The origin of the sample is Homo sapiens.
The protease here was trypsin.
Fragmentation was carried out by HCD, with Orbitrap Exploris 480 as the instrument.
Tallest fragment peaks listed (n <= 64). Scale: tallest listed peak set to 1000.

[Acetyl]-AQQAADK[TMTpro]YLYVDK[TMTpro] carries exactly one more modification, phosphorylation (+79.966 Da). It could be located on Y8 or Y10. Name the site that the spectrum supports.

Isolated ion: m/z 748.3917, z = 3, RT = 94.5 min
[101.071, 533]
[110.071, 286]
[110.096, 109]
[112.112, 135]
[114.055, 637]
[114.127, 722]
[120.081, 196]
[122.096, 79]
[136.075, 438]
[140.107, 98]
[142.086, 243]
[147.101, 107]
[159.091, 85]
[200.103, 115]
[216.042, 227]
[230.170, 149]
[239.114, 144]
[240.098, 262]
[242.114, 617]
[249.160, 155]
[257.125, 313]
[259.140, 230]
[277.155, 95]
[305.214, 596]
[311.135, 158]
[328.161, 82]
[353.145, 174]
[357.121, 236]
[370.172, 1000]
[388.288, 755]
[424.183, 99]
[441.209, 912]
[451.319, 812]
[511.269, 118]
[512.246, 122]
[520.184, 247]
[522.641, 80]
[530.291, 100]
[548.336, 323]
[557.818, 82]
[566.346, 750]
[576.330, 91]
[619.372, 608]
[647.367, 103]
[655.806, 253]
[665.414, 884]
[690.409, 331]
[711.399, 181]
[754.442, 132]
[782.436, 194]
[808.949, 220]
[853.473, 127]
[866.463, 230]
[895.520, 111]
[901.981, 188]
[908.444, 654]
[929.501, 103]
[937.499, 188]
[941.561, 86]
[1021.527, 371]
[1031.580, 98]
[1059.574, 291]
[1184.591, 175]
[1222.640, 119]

Modification at Y10 explains y4 at 908.444, y5 at 1021.527 and b8 at 1222.640; modification at Y8 does not. The site of modification is Y10; the peptide is [Acetyl]-AQQAADK[TMTpro]YLY[Phospho]VDK[TMTpro].

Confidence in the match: 99%
Annotated peaks:
* 370.17 = b3
* 441.21 = b4
* 665.41 = y3
* 451.32 = y1
* 566.35 = y2
* 908.44 = y4
* 114.06 = b1
* 242.11 = b2
* 619.37 = internal ADK[TMTpro]
* 305.21 = cleaved tag
* 101.07 = Imm-Q
* 136.08 = Imm-Y
* 1021.53 = y5
* 690.41 = internal AADK[TMTpro]
* 548.34 = y2-H2O
* 257.13 = internal QQ
* 1059.57 = b7
* 520.18 = internal YLY[Phospho]
* 357.12 = internal LY[Phospho]
* 866.46 = y8++
* 216.04 = Imm-Y(ph)
* 808.95 = y7++
* 782.44 = internal ADK[TMTpro]Y
* 937.50 = y10++
* 901.98 = y9++
* 711.40 = internal DK[TMTpro]Y
* 1184.59 = y6
* 353.15 = b3-NH3
* 249.16 = internal YL-CO
* 512.25 = b5
* 1222.64 = b8
* 511.27 = y5++
* 200.10 = internal QA
* 530.29 = b7++
* 424.18 = b4-NH3
* 1031.58 = a7
* 277.16 = internal YL
* 328.16 = internal QQA